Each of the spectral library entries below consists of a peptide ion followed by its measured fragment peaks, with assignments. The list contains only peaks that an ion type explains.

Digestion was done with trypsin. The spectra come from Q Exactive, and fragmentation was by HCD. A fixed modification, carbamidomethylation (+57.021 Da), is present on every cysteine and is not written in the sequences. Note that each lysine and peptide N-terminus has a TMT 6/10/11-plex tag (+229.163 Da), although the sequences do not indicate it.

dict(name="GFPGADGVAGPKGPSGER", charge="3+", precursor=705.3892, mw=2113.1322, mz_array=[120.082,155.083,175.121,226.121,230.173,259.199,287.194,341.149,406.270,434.264,528.810,557.319,588.339,592.839,602.295,659.378,670.885,699.720,774.406,831.428,840.955,914.493,930.493,1056.601,1058.549,1113.636,1184.659], intensity_array=[12.3,18.0,50.2,10.1,100.0,11.1,39.1,14.7,39.0,49.0,11.2,19.1,13.4,12.0,13.5,7.7,63.8,10.9,37.5,33.5,39.9,6.6,7.1,8.3,8.4,16.2,18.3], ion=["imm. F","internal-PG","y1","internal-PGA","cleaved tag","a1","b1","internal-PGAD","a2","b2","y8++","y9++","b4","y10++","y6","b5","y12++","parent-NH3+++","b6","b7","y16++","y17++","b8","y8","b10","y9","y10"])
How sure: 99%